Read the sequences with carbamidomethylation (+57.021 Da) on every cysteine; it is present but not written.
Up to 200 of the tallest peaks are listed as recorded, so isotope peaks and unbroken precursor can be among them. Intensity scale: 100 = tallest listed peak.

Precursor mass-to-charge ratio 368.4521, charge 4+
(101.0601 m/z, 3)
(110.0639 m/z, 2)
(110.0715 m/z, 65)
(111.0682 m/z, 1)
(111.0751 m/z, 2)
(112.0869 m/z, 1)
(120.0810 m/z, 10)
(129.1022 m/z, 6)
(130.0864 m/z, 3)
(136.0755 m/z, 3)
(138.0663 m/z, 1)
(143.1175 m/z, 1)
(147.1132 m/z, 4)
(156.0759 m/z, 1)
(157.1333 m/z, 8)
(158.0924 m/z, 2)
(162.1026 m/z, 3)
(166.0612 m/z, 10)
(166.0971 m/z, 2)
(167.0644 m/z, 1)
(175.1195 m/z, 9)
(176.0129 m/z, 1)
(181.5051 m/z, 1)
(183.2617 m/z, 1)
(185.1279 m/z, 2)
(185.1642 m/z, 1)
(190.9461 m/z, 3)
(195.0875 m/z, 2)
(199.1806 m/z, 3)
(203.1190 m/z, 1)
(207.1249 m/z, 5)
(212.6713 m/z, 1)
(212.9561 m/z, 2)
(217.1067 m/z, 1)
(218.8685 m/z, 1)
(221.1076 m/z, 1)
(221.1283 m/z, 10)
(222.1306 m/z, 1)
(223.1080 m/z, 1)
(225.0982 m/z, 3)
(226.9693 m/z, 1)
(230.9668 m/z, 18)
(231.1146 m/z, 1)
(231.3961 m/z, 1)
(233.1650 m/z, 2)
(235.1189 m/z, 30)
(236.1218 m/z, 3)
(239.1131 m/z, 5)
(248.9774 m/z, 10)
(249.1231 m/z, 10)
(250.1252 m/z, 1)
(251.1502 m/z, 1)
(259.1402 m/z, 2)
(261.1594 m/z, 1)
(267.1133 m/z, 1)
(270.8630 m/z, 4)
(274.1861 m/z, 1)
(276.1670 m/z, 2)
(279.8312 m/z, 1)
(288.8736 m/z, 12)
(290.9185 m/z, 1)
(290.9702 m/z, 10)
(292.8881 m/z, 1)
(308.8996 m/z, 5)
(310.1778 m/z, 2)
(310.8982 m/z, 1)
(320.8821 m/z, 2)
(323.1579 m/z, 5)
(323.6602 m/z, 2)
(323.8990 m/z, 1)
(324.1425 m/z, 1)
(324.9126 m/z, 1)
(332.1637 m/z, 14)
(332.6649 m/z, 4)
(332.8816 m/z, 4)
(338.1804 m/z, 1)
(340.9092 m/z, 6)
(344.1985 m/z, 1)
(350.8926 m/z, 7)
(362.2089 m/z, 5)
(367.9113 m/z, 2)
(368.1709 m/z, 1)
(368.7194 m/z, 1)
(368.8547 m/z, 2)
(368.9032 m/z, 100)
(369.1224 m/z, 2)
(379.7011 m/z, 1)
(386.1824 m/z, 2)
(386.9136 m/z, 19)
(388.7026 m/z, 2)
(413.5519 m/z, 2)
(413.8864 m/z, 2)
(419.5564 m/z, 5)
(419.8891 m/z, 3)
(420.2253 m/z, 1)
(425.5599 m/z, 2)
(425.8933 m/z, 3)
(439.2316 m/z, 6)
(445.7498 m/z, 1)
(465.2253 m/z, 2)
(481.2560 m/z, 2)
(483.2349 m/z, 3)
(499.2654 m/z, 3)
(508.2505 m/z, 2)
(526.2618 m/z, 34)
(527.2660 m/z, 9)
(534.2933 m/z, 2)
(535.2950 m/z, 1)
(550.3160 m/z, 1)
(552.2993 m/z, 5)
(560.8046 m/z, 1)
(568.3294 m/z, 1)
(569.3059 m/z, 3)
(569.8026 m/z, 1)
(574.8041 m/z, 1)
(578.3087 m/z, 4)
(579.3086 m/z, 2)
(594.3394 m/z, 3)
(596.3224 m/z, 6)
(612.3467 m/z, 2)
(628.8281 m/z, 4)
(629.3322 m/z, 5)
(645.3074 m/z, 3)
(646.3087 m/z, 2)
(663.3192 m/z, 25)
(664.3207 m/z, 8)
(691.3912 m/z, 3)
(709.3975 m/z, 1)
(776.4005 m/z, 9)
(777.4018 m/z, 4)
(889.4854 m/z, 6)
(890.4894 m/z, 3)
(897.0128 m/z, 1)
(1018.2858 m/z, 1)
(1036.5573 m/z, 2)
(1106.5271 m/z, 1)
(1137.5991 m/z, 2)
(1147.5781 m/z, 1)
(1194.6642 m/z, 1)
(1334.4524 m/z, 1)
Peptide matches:
1. VPHTFLIHSYTR	99%
Elemental formula: C69H103N19O17
Taxon: Homo sapiens
Measured neutral mass: 1469.779 Da
Residues whose order the peaks leave open: V1-P2
Peak identities: 110.0715 imm H, 111.0751 imm H+i, 112.0869 imm R-NH3, 120.0810 imm F, 136.0755 imm Y, 158.0924 y1-NH3, 175.1195 y1, 207.1249 PH-CO internal, 221.1283 TF-CO internal, 222.1306 TF-CO internal+i, 225.0982 HS internal, 231.1146 TF-H2O internal, 233.1650 FL-CO internal, 235.1189 PH internal, 236.1218 PH internal+i, 239.1131 HT internal, 249.1231 TF internal, 250.1252 TF internal+i, 251.1502 IH internal, 259.1402 y2-NH3, 261.1594 FL internal, 276.1670 y2, 323.1579 y5-H2O^2, 323.6602 y5-H2O^2+i, 332.1637 y5^2, 332.6649 y5^2+i, 338.1804 IHS internal, 344.1985 TFL-H2O internal, 362.2089 TFL internal, 368.1709 HTF-H2O internal, 379.7011 y6-H2O^2, 386.1824 HTF internal, 388.7026 y6^2, 425.5599 y10^3, 425.8933 y10^3+i, 439.2316 y3, 483.2349 PHTF internal, 499.2654 HTFL internal, 508.2505 y4-H2O, 526.2618 y4, 527.2660 y4+i, 569.3059 y9^2, 569.8026 y9^2+i, 596.3224 PHTFL internal, 628.8281 y10-H2O^2, 629.3322 y10-H2O^2+i, 645.3074 y5-H2O, 646.3087 y5-H2O+i, 663.3192 y5, 664.3207 y5+i, 776.4005 y6, 777.4018 y6+i, 889.4854 y7, 890.4894 y7+i, 1036.5573 y8, 1137.5991 y9

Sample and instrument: Source species: Homo sapiens. The sample: strain: VCaP; material: prostate cancer cell line. Proteins were digested with trypsin. How were the spectra acquired? On Q Exactive Plus, using HCD.